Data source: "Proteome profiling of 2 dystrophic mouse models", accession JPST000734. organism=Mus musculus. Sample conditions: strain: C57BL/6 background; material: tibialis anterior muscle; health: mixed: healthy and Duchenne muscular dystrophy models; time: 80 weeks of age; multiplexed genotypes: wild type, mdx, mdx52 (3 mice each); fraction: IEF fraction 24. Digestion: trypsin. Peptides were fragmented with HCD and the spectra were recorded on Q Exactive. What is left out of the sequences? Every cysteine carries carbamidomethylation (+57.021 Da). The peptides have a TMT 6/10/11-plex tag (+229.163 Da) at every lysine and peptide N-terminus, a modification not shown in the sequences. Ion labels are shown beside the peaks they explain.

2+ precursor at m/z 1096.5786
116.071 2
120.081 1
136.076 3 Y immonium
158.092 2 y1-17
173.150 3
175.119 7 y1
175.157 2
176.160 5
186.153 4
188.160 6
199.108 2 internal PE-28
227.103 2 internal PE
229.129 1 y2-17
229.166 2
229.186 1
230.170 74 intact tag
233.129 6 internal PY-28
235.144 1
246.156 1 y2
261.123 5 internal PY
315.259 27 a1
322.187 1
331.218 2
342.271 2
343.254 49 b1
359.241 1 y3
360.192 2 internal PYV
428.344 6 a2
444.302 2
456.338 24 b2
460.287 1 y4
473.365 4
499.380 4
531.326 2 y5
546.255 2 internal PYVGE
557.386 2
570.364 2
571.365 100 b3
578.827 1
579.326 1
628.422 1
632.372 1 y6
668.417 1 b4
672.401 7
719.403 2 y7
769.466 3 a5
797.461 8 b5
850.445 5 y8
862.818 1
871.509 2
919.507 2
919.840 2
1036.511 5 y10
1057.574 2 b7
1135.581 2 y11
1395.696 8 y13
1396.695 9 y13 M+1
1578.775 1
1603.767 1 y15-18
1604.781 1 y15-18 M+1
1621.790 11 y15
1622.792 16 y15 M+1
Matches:
1) LLDPEPYVGEMSTATLAR | 99%
Theoretical neutral mass: 2191.1398 Da
Explained intensity: 86%
Bond coverage: 15 of 17
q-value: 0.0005
Protein match: Cullin-associated NEDD8-dissociated protein 2 (Cand2, Q6ZQ73)
Position in protein: 559-576